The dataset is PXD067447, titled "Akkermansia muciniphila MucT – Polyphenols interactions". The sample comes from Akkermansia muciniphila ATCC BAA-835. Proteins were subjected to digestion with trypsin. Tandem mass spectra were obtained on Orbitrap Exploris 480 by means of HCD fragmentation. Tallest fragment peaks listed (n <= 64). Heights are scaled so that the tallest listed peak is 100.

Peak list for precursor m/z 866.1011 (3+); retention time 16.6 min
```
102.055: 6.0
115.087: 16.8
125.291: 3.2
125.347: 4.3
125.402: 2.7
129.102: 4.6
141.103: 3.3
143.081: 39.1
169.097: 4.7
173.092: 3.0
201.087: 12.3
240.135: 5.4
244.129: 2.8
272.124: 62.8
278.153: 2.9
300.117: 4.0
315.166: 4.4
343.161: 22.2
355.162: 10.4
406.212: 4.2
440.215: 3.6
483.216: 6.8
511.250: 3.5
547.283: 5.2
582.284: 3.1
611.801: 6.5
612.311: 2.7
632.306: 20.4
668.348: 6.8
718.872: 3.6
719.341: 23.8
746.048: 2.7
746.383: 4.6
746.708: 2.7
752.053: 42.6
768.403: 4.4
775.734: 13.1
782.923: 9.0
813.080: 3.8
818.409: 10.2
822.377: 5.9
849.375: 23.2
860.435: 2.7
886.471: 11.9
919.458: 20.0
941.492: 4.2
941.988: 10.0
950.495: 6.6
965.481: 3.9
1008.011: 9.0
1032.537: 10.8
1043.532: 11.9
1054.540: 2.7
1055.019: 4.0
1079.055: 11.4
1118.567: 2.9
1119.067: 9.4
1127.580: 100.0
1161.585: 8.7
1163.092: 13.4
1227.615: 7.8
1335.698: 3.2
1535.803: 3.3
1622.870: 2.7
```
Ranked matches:
1) AAEAPAADQPKQEKEITVSPEQMK (prob. 0.99)
Matched intensity: 76%
Cleavages seen: 16 of 23
Fragment matches:
```
102.055: 6.0 <imm. E>
115.087: 16.8 <a2+>
125.291: 3.2 <?>
125.347: 4.3 <?>
125.402: 2.7 <?>
129.102: 4.6 <y1-H2O+>
141.103: 3.3 <internal-AP-CO>
143.081: 39.1 <b2+>
169.097: 4.7 <internal-AP>
173.092: 3.0 <internal-AE-CO>
201.087: 12.3 <internal-AE>
240.135: 5.4 <internal-APA>
244.129: 2.8 <a3+>
272.124: 62.8 <b3+>
278.153: 2.9 <y2+>
300.117: 4.0 <?>
315.166: 4.4 <a4+>
343.161: 22.2 <b4+>
355.162: 10.4 <internal-PEQ>
406.212: 4.2 <y3+>
440.215: 3.6 <b5+>
483.216: 6.8 <?>
511.250: 3.5 <b6+>
547.283: 5.2 <?>
582.284: 3.1 <b7+>
611.801: 6.5 <?>
612.311: 2.7 <?>
632.306: 20.4 <y5+>
668.348: 6.8 <?>
718.872: 3.6 <?>
719.341: 23.8 <y6+>
746.048: 2.7 <?>
746.383: 4.6 <?>
746.708: 2.7 <?>
752.053: 42.6 <?>
768.403: 4.4 <?>
775.734: 13.1 <y21+++>
782.923: 9.0 <?>
813.080: 3.8 <?>
818.409: 10.2 <y7+>
822.377: 5.9 <?>
849.375: 23.2 <?>
860.435: 2.7 <precursor-NH3+++>
886.471: 11.9 <y15++>
919.458: 20.0 <y8+>
941.492: 4.2 <y16-H2O++>
941.988: 10.0 <y16-NH3++>
950.495: 6.6 <y16++>
965.481: 3.9 <?>
1008.011: 9.0 <y17++>
1032.537: 10.8 <y9+>
1043.532: 11.9 <y18++>
1054.540: 2.7 <?>
1055.019: 4.0 <?>
1079.055: 11.4 <y19++>
1118.567: 2.9 <y20-H2O++>
1119.067: 9.4 <y20-NH3++>
1127.580: 100.0 <y20++>
1161.585: 8.7 <y10+>
1163.092: 13.4 <y21++>
1227.615: 7.8 <y22++>
1335.698: 3.2 <?>
1535.803: 3.3 <?>
1622.870: 2.7 <?>
```